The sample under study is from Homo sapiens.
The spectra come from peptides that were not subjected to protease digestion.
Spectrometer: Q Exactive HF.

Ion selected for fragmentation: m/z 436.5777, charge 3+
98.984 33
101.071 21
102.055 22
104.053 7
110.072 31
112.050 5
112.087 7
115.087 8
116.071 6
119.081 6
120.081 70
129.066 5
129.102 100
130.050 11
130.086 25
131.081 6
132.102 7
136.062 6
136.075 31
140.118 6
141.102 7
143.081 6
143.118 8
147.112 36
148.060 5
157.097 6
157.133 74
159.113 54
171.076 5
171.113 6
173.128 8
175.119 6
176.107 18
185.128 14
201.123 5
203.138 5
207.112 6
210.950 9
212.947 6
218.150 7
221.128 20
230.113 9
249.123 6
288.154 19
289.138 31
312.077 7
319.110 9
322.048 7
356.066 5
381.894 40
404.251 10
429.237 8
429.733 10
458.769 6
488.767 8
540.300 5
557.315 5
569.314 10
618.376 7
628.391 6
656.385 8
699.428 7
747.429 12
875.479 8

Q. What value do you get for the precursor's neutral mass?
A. (m/z − 1.00728) × 3 = 1306.711 Da.

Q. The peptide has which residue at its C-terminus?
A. Lysine [K].

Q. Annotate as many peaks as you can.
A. 129.102 y_1-H2O, 157.133 a_2, 120.081 imm. F, 147.112 y_1, 130.086 y_1-NH3, 102.055 imm. E, 101.071 imm. Q, 185.128 b_2, 747.429 y_6, 404.251 y_3, 429.733 y_7-NH3 2+, 875.479 y_7, 429.237 y_7-H2O 2+, 488.767 y_8 2+, 618.376 y_5

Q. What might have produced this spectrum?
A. AIFTQETIKEK (99%)

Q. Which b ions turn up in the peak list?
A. b2.

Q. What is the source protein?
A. TATA element modulatory factor (TMF1, P82094), residues 909 to 919.

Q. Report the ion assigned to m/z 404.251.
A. The signal at m/z 404.251 is annotated y_3: the last 3 residues (KEK), charge 1+.

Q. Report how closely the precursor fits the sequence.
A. The expected m/z is 436.5784, making the error -1.5 ppm.